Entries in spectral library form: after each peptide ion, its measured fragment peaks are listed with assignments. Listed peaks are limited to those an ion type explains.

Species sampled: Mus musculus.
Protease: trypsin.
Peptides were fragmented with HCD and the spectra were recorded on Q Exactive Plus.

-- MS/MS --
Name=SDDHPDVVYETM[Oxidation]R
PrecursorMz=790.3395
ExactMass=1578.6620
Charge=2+
# Mass,RA,ion
110.071,60,immonium H
175.119,20,y1
312.156,5,internal PDV
423.203,3,y3
427.157,69,a4
437.142,3,b4-18
455.150,54,b4
622.787,4,y10-18(2+)
631.798,3,y10(2+)
651.308,5,y5-64
667.232,6,b6
750.374,6,y6-64
758.339,46,precursor-64(2+)
766.295,11,b7
814.372,10,y6
849.440,10,y7-64
913.451,4,y7
964.477,4,y8-64
965.478,4,y8-64 M+1
1028.459,4,y8
1061.524,100,y9-64
1125.523,46,y9
How sure: near certain

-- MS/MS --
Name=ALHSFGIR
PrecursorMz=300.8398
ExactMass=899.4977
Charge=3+
# Mass,RA,ion
86.097,100,immonium L/I
110.071,46,immonium H
112.087,3,immonium R-17
120.081,24,immonium F
157.133,9,a2
158.093,7,y1-17
175.119,37,y1
223.155,9,internal LH-28
225.098,4,internal HS
251.150,20,internal LH
271.176,4,y2-17
288.202,17,y2
322.187,3,b3
345.224,22,y3
349.689,12,y6-18(2+)
358.695,26,y6(2+)
406.231,4,y7-18(2+)
415.237,4,y7(2+)
492.288,8,y4
561.314,3,y5-18
579.324,37,y5
How sure: near certain

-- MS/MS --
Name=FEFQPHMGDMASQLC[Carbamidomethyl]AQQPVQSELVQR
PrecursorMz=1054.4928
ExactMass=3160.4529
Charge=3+
# Mass,RA,ion
235.119,76,internal PH
249.123,19,a2
274.122,13,internal LC[Carbamidomethyl]
276.133,32,internal FQ
277.118,53,b2
303.177,49,y2
325.185,16,internal QPV
360.134,36,internal C[Carbamidomethyl]AQ
402.245,41,y3
515.327,42,y4
528.295,38,y9(2+)
583.822,15,y10-17(2+)
644.373,15,y5
731.404,88,y6
753.808,13,b13(2+)
786.349,13,b6
859.463,74,y7
917.405,36,b7
958.534,42,y8
1089.453,15,b9
1165.613,13,y10-18
1166.598,52,y10-17
1179.553,13,y21-18(2+)
1183.652,100,y10
1291.513,40,b11
1294.679,34,y11-17
1311.702,65,y11
1360.543,19,b12-18
1378.537,14,b12
1382.718,55,y12
1488.590,31,b13-18
1506.605,48,b13
1542.765,45,y13
1619.698,50,b14
1655.860,15,y14
1978.833,16,b17
2106.916,35,b18
How sure: near certain